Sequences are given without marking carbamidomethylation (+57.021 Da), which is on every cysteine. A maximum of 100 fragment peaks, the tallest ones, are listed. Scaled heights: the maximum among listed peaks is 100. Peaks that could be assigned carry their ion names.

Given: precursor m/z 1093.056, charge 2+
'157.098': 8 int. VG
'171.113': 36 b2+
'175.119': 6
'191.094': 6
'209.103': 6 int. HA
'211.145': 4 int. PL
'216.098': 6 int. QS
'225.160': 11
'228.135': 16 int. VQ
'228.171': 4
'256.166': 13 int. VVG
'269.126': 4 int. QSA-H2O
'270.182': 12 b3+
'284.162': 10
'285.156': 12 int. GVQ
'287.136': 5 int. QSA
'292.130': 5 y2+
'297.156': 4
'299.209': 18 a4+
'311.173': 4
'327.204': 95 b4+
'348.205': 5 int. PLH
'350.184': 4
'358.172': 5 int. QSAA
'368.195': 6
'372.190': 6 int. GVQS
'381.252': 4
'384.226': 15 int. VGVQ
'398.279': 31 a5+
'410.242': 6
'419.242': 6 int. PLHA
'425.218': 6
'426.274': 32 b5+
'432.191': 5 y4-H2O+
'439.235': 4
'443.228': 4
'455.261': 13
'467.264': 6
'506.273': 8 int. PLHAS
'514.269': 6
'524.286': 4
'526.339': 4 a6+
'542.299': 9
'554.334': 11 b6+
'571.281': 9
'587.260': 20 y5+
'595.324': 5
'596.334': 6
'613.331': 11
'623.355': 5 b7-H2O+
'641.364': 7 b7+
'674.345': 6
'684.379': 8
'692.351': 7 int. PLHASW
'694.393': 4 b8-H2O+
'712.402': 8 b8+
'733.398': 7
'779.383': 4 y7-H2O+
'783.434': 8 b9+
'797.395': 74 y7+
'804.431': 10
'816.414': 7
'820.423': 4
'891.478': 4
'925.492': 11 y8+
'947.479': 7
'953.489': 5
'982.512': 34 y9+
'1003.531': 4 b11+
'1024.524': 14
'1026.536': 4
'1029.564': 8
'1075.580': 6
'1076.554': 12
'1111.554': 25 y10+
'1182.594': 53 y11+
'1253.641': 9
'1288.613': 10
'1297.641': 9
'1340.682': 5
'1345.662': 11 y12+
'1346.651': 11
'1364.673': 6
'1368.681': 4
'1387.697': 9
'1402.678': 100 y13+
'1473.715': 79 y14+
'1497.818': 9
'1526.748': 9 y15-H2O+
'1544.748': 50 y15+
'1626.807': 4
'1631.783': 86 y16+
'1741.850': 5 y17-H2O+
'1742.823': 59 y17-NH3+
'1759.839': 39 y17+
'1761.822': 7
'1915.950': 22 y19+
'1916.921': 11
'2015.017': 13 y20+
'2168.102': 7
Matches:
1. AVVGVQSAAGYAEGKPLHASWS (very strong)
Mods: none; Intensity explained: 76%; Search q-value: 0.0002; Protein match: GMP reductase (guaB3, A0ABY3ZAC7); Taxon: Streptomyces rimosus; Precursor neutral mass: 2184.097 Da

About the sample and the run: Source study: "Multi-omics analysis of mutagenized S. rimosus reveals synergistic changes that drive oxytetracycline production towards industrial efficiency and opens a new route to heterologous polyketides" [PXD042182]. Taxon: Streptomyces rimosus subsp. rimosus. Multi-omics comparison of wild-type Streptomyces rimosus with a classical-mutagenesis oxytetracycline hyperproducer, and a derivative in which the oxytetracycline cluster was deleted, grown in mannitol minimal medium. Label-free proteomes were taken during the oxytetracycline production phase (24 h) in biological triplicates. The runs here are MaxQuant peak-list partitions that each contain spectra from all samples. Recorded for this sample: material: cells. Enzymatic digestion was performed using trypsin. The mass spectrometer used for acquisition was Q Exactive HF. The software merged each recognised isotope cluster into one peak at charge 1.